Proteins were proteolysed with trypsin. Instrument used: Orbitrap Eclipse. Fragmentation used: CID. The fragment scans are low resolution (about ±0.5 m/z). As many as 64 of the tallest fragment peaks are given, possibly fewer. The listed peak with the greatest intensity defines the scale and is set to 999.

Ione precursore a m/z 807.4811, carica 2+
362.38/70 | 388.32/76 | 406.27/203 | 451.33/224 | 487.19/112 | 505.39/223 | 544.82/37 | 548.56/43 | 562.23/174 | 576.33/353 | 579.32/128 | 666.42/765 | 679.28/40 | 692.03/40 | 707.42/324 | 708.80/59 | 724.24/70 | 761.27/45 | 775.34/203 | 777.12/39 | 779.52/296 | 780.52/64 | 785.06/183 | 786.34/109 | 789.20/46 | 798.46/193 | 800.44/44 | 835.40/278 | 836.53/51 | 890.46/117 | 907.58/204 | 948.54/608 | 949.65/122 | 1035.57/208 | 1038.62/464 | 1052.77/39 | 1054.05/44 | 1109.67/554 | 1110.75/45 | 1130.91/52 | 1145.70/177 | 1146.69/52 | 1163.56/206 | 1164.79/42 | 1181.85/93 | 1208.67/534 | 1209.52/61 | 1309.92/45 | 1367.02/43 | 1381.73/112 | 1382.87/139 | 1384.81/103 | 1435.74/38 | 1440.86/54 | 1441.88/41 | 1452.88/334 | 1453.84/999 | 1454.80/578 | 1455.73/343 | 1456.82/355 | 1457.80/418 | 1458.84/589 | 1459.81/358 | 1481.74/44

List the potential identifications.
{"(+304.21)-TVAMQISQK(+304.21)": "99%"}

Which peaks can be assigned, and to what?
406.27: b_1
451.33: y_1
487.19: b_2-H2O
505.39: b_2
576.33: b_3
579.32: y_2
666.42: y_3
707.42: b_4
779.52: y_4
780.52: y_4 13C
798.46: precursor-H2O²⁺
835.40: b_5
836.53: b_5 13C
890.46: y_5-NH3
907.58: y_5
948.54: b_6
949.65: b_6 13C
1035.57: b_7
1038.62: y_6
1109.67: y_7
1110.75: y_7 13C
1145.70: b_8-H2O
1163.56: b_8
1208.67: y_8
1209.52: y_8 13C

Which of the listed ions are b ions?
b1, b2, b3, b4, b5, b6, b7 and b8.